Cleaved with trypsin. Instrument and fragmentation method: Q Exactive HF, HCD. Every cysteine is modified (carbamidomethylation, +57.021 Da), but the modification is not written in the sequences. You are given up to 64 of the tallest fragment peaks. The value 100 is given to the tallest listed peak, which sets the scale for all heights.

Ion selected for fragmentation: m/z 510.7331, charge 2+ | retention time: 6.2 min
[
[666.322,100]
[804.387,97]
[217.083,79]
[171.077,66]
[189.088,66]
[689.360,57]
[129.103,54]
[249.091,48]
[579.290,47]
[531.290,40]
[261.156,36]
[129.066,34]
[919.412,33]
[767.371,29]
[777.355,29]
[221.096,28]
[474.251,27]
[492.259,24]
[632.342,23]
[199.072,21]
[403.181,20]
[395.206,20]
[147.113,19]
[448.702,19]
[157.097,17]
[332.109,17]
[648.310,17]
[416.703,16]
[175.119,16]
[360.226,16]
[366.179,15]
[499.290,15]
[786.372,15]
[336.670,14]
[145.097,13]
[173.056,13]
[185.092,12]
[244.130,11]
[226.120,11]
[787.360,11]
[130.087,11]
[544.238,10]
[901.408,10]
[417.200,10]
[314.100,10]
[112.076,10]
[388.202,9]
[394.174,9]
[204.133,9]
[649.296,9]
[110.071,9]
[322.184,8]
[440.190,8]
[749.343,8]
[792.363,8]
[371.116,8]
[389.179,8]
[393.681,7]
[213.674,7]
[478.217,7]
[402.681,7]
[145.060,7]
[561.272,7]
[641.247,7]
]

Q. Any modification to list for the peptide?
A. No modification to report.

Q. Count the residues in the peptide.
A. Length: 10 residues.

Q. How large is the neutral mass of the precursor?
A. 1019.452 Da, i.e. (m/z − 1.00728) × 2.

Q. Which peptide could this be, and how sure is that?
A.
- TDDGTGNVNK, probability 99%

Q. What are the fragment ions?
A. y1-H2O at 129.10 | y1-NH3 at 130.09 | internal DG-CO at 145.06 | y1 at 147.11 | internal DG at 173.06 | a2 at 189.09 | b2-H2O at 199.07 | b2 at 217.08 | y2-NH3 at 244.13 | y2 at 261.16 | b3-H2O at 314.10 | b3 at 332.11 | y7-NH3^2 at 336.67 | y3 at 360.23 | y5 at 531.29 | y6 at 632.34 | y7 at 689.36 | y8-H2O at 786.37 | y8-NH3 at 787.36 | y8 at 804.39 | y9-H2O at 901.41 | y9 at 919.41

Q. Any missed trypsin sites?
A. None present.

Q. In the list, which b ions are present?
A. b2 and b3.